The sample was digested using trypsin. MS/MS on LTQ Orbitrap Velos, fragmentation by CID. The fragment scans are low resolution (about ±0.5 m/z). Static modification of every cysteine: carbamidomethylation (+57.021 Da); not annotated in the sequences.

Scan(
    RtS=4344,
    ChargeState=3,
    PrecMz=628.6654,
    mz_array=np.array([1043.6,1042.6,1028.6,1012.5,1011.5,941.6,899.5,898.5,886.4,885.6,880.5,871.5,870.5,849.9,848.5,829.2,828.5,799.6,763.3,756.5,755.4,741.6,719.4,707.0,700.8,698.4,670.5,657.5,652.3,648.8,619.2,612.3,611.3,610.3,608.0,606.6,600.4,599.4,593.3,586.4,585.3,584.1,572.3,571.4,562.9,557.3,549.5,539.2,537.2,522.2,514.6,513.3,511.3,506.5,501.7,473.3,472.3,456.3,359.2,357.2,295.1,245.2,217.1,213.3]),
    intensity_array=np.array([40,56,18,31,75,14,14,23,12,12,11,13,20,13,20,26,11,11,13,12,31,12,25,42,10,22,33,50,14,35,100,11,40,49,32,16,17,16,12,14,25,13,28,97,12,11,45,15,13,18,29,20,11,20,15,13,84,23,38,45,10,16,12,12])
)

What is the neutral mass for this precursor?
1882.974 Da, found by subtracting 1.00728 from the m/z and multiplying the difference by 3.

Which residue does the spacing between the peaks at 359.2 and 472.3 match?
The observed gap, 113.1, agrees with the residue mass of leucine or isoleucine (L/I), 113.1.

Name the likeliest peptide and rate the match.
1. LNEQGHFGPYAVVLSPR	0.99

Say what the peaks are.
359.2  y3 +SPR
472.3  y4 +L
571.4  y5 +V
670.5  y6 +V
741.6  y7 +A
829.2  y15++
357.2  b3 +LNE
608.0  b11++
657.5  b12++ +V
707.0  b13++ +V
763.3  b14++ +L
473.3  y4 isotope

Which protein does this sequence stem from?
Type 1 encapsulin shell protein EncA (encA, Q1D6H4), residues 172 to 188.

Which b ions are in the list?
b3, b11, b12, b13 and b14.

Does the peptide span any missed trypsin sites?
No site was missed.